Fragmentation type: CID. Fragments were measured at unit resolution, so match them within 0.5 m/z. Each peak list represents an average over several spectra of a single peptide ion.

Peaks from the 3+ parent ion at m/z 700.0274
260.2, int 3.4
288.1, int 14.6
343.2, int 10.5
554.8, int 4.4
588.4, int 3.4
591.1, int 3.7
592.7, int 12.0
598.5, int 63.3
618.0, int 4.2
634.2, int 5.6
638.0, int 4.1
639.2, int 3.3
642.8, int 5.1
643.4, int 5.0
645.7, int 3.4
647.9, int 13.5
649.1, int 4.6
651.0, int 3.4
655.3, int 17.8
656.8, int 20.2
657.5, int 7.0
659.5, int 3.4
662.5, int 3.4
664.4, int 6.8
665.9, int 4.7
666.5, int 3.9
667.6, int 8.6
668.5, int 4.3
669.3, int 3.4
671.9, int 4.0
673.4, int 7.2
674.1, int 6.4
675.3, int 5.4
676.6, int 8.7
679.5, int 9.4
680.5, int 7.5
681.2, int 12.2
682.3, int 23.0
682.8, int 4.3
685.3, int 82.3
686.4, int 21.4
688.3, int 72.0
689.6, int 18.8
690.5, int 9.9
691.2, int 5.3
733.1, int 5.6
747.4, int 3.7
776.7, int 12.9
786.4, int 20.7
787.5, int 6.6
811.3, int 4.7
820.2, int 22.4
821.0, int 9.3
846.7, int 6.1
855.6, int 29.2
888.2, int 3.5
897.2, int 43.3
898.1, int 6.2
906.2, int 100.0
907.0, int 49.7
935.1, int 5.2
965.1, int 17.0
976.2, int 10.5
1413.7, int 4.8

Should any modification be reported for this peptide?
Negative.

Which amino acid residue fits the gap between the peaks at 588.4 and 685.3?
It works out to 96.9, which fits proline (P) (residue mass 97.1).

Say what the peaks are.
| m/z | ion |
|---|---|
| 588.4 | y5 |
| 685.3 | y6 +P |
| 343.2 | y6^2 |
| 786.4 | y7 +T |
| 676.6 | y12^2 |
| 733.1 | y13^2 +L |
| 776.7 | y14^2 +S |
| 820.2 | y15^2 +S |
| 855.6 | y16^2 +A |
| 634.2 | b6 |
| 747.4 | b7 +L |
| 656.8 | b12^2 |
| 1413.7 | b13 +T |
| 598.5 | y17-18^3 |
| 647.9 | b12-18^2 |
| 260.2 | a2 |
| 288.1 | y2 or b2 |
| 897.2 | b17-18^2 or y17-18^2 |
| 906.2 | y17^2 or b17^2 |
| 686.4 | y6 M+1 |
| 787.5 | y7 M+1 |

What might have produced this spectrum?
TWTASSLNSHNLTPSNVIR
Assignment confidence: 0.99
Runners-up: none close